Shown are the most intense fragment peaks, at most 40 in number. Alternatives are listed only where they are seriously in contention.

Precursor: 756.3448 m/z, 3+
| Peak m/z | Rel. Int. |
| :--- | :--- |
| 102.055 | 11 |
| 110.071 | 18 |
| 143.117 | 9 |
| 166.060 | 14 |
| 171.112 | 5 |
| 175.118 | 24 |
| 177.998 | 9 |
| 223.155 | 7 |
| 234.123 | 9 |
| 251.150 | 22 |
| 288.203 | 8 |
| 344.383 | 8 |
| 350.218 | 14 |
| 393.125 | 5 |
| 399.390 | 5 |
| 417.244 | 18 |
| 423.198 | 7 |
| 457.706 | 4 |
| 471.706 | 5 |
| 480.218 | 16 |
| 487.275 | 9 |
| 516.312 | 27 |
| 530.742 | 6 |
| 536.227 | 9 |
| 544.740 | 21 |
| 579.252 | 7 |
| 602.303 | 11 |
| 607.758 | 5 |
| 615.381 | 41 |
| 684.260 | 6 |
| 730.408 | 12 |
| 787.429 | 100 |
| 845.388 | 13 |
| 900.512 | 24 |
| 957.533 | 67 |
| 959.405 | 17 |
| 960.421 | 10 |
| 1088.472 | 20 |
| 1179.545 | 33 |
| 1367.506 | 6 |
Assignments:
102.06: immonium E
110.07: immonium H
143.12: internal-GI-CO
171.11: internal-GI
175.12: y1
223.16: a2
251.15: b2
288.20: y2
350.22: b3
393.13: internal-C[+119.0041]GI
417.24: y3
423.20: b7 2+
471.71: b8-NH3 2+
480.22: b8 2+
487.28: b4
516.31: y4
536.23: b9-NH3 2+
544.74: b9 2+
602.30: b5
615.38: y5
684.26: b11 2+
730.41: y6
787.43: y7
845.39: b7
900.51: y8
957.53: y9
959.41: y16 2+
1088.47: b9
1179.55: y10
1367.51: b11
Peptide call: LHVHDENNEC[+119.0041]GIGDVVEIR
Confidence in the match: good, 90%
Modified residues: cysteinylation on C10 | Calculated monoisotopic mass: 2266.0107 Da | Error: +0.8 ppm | Share of listed intensity explained: 89% | Bonds covered: 16 of 18 | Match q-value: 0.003 | Order not shown by the fragments: L1-H2, E6-N7

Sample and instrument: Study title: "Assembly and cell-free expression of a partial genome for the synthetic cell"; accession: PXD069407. Peptides were generated by digestion with trypsin. MS/MS acquired on Q Exactive.